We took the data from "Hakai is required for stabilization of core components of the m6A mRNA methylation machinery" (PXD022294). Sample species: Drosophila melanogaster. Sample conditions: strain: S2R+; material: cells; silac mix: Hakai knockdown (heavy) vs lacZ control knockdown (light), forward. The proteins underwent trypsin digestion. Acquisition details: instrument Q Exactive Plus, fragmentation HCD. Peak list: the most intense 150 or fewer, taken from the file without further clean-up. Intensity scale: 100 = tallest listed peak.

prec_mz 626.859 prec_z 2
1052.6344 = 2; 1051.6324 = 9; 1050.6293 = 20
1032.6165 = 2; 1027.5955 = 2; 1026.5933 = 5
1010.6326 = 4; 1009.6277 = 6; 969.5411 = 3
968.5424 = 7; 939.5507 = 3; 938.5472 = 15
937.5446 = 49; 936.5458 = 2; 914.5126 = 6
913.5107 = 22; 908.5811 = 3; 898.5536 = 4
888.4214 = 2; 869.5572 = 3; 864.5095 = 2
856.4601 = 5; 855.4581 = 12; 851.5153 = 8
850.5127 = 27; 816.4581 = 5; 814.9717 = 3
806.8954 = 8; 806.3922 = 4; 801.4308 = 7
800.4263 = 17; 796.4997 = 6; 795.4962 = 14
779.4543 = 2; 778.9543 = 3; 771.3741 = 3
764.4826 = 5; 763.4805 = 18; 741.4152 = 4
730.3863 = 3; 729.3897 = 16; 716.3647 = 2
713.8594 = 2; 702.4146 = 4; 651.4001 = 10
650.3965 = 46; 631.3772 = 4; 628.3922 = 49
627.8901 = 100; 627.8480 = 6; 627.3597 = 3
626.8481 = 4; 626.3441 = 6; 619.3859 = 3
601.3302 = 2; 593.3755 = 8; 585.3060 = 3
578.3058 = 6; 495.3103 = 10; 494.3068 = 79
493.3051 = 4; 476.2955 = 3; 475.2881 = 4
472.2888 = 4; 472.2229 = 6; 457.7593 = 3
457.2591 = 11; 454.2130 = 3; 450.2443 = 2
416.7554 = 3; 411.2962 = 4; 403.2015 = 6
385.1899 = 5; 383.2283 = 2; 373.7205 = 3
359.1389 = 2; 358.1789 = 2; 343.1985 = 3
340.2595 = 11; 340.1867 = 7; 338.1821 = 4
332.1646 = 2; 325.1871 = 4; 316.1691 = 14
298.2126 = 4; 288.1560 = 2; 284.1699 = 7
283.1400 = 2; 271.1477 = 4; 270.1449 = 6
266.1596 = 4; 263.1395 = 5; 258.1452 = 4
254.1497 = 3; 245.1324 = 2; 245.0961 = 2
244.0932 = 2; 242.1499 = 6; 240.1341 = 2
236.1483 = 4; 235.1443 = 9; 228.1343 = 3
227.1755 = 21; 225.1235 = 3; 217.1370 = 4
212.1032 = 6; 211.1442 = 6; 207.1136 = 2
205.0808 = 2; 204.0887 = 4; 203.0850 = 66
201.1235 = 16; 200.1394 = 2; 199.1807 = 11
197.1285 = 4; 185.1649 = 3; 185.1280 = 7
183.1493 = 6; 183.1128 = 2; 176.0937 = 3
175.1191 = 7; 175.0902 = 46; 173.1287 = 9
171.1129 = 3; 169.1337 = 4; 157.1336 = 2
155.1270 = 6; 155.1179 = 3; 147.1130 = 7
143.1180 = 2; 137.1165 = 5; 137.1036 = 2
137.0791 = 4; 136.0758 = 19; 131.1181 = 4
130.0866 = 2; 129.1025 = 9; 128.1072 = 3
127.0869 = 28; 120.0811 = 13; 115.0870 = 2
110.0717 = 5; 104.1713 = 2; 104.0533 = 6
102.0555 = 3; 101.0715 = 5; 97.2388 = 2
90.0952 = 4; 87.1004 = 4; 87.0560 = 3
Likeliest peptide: AMLSSIGVPLEK(+8.01)
Match probability: 99%
Other contenders: n/a
Mods: a heavy SILAC label on K12
Chemical formula: C49[13C]6H97N11[15N]2O17S
Calculated monoisotopic mass: 1251.6988 Da
Explained intensity: 46%
Organism: Drosophila melanogaster
Measured neutral mass: 1251.703 Da
Order taken from the database: A1-M2, P9-L10
Labelled peaks: 494.3068 y4 | 203.0850 b2 | 937.5446 y9 | 175.0902 a2 | 650.3965 y6 | 850.5127 y8 | 1050.6293 y10 | 763.4805 y7 | 201.1235 int(LS) | 938.5472 y9 isotope | 316.1691 b3 | 651.4001 y6 isotope | 495.3103 y4 isotope | 173.1287 int(LS-CO) | 1051.6324 y10 isotope | 851.5153 y8 isotope | 593.3755 y5 | 340.1867 int(PLE) | 284.1699 y2 | 472.2229 b5-H2O | 270.1449 int(LSS-H2O) | 183.1493 int(PL-CO) | 211.1442 int(PL) | 155.1270 y1 | 403.2015 b4 | 104.0533 imm. M | 137.1165 y1-H2O | 385.1899 b4-H2O | 764.4826 y7 isotope | 197.1285 int(VP) | 204.0887 b2 isotope | 266.1596 y2-H2O | 258.1452 int(SIG) | 169.1337 int(VP-CO) | 217.1370 int(ML-CO) | 476.2955 y4-H2O | 939.5507 y9 2nd isotope | 254.1497 int(GVP) | 171.1129 int(IG) | 416.7554 y8-H2O++ | 585.3060 b6-H2O | 176.0937 a2 isotope | 102.0555 imm. E | 143.1180 int(IG-CO) | 332.1646 int(MLS) | 1052.6344 y10 2nd isotope | 183.1128 int(LS-H2O) | 245.1324 int(ML) | 240.1341 int(SIG-H2O) | 1032.6165 y10-H2O | 288.1560 int(LSS)